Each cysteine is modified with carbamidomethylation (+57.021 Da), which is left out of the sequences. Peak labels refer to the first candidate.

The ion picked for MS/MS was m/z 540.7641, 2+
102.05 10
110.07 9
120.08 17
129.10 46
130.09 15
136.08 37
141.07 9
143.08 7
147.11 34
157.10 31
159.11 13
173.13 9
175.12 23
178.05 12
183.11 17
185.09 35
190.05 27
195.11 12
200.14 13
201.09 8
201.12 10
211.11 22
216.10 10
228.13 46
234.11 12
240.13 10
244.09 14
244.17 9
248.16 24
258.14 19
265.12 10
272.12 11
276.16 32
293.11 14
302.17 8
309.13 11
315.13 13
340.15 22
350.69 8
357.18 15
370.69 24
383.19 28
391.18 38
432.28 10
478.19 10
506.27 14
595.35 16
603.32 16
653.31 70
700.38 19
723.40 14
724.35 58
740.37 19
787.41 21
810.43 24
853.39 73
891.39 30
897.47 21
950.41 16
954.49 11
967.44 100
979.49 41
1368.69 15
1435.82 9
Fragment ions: y1 (147.11), y2 (276.16), y3 (391.18), y5 (653.31), y6 (724.35), y7 (853.39), y8 (967.44), b2 (228.13), b3 (357.18), y1-H2O (129.10), y1-NH3 (130.09), y2-H2O (258.14), y8-NH3 (950.41), b2-NH3 (211.11), b3-NH3 (340.15), a2 (200.14), int. EA (201.09), int. NE-CO (216.10), int. NE (244.09), int. NEA (315.13), int. NEAY (478.19), immonium E (102.05), immonium Y (136.08)
Proposed sequence: INEAYVDEK
How sure: very high, 99%
Molecular formula: C47H73N11O18 | Matched intensity: 52% | Order not shown by the fragments: Y5-V6

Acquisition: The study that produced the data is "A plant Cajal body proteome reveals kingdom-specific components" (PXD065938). Source species: Nicotiana benthamiana. Sample details: material: leaf nuclear fractions and isolated Cajal bodies; extract: fluorescence-activated sorted nuclei and particles, crosslink reversed; method: label-free, Orbitrap Exploris 480, top20 HCD; pooled peak list. Protease for the digest: trypsin. Charge deconvolution was applied to those fragments whose charge was readable.